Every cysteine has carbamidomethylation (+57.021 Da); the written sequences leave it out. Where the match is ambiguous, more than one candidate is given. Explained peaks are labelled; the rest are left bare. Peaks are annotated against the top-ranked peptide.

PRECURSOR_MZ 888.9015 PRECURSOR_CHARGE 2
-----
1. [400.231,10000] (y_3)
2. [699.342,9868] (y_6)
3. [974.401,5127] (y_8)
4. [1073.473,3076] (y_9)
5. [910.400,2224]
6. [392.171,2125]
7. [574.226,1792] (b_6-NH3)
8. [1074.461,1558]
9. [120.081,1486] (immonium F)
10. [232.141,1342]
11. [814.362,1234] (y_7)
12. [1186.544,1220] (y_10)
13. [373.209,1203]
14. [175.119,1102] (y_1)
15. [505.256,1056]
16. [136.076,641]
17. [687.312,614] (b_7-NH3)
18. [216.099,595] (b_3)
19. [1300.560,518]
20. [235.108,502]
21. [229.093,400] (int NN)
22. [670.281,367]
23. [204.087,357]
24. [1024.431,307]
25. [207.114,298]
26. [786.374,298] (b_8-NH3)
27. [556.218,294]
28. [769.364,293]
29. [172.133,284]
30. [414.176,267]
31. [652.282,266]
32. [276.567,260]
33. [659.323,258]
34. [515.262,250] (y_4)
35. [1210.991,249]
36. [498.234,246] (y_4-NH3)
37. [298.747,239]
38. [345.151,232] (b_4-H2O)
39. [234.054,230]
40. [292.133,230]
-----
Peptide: GGTFNNLVCDPSDPQR, confident, 99%
Molecular formula: C73H113N23O27S
Mass error: -0.7 ppm
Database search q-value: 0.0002
Measured neutral mass: 1775.788 Da
Residues the ladder does not order: G1-T3, F4-N6, P11-S12, P14-Q15

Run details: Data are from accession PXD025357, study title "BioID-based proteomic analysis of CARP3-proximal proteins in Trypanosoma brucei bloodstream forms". The sample material stems from Trypanosoma brucei. The enzyme used for digestion was trypsin. Tandem mass spectra were obtained on Q Exactive. These are deconvoluted peaks, so an ion of higher charge, the precursor included, can appear at its 1+ m/z.